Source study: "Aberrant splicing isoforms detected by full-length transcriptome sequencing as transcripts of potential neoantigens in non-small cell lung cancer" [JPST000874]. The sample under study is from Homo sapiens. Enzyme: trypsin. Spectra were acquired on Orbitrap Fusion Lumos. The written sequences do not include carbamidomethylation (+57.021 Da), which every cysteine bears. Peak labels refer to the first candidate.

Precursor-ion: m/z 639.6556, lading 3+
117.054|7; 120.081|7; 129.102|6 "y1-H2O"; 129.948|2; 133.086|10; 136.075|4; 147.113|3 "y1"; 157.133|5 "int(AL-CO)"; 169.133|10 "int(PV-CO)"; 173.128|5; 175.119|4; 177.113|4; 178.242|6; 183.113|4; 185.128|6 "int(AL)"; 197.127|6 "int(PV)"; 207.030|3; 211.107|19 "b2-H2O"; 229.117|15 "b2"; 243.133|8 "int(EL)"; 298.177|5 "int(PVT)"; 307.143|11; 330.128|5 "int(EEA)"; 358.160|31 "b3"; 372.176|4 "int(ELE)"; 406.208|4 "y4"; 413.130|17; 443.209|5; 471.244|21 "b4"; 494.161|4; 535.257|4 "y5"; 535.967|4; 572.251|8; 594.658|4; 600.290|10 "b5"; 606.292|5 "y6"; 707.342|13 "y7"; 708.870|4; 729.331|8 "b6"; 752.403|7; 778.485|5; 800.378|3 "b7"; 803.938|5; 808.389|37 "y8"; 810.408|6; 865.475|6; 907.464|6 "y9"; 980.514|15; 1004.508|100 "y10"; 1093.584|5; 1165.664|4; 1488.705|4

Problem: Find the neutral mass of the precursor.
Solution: A neutral mass of 1915.945 Da follows from (m/z − 1.00728) × 3.

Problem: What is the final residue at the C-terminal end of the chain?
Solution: Lysine, K.

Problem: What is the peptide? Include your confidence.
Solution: {"(+42.01)-SVELEEALPVTTAEGMAK": "99%"}

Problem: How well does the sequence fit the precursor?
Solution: The error is +0.1 ppm relative to the theoretical m/z of 639.6556.

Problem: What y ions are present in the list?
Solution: y1, y4, y5, y6, y7, y8, y9 and y10.

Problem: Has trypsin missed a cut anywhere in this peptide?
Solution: It has none.

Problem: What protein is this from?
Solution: Histone H1.10 (H1-10, Q92522), residues 2 to 19.